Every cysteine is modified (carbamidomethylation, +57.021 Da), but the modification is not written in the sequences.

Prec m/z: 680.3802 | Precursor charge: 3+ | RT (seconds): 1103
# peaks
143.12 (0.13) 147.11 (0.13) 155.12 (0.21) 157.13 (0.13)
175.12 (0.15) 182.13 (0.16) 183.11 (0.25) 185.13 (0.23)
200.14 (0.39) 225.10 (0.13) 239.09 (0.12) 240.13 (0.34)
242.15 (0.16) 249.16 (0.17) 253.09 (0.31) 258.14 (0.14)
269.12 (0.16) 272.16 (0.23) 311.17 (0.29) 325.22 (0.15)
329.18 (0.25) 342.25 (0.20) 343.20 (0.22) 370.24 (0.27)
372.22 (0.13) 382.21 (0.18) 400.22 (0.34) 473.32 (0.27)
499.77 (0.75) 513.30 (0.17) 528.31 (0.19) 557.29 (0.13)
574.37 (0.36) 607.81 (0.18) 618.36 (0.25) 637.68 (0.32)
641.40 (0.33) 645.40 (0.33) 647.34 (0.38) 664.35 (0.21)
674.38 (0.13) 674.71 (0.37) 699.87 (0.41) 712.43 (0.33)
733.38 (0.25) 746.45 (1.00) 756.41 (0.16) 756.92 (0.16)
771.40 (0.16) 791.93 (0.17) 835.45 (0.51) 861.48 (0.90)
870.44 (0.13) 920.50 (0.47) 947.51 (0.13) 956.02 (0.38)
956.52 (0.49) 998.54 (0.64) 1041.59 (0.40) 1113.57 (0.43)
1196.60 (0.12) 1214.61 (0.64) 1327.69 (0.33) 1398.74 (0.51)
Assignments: {"y1": 147.11, "y4": 473.32, "y5": 574.37, "y6": 645.40, "y7": 746.45, "y8": 861.48, "y9": 998.54, "y9++": 499.77, "y10": 1113.57, "y10++": 557.29, "y11": 1214.61, "y11++": 607.81, "y12": 1327.69, "y12++": 664.35, "y13": 1398.74, "y13++": 699.87, "y14++": 756.41, "y15++": 791.93, "y16++": 835.45, "y18++": 920.50, "y19++": 956.02, "y19+++": 637.68, "b2": 200.14, "b4": 370.24, "b6": 528.31, "b7": 641.40, "b8": 712.43, "b11": 1041.59, "b13++": 647.34, "b15++": 733.38, "y11-H2O": 1196.60, "y19-NH3++": 947.51, "b2-H2O": 182.13, "b2-NH3": 183.11, "b3-NH3": 240.13, "a4": 342.25, "parent-H2O+++": 674.38, "parent-NH3+++": 674.71, "AI-CO internal": 157.13, "AI internal": 185.13, "DH-CO internal": 225.10, "AGL internal": 242.15, "DH internal": 253.09, "GLS internal": 258.14, "LSA internal": 272.16, "AGLS internal": 329.18, "SAIA internal": 343.20, "y14++ isotope": 756.92, "y19++ isotope": 956.52}
Possible identities:
1) KAGLSAIALTDHDTATGIRK (prob. 0.99)
Monoisotopic mass: 2038.1171 Da
Backbone bonds with an ion: 16 of 19
Neutral mass: 2038.119 Da
Order taken from the database: G3-L4, G17-R19

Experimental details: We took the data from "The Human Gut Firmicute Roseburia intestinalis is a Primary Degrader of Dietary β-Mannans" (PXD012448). The sample comes from Roseburia intestinalis L1-82. Proteins were cut into peptides with trypsin. Instrument = Q Exactive; fragmentation = HCD.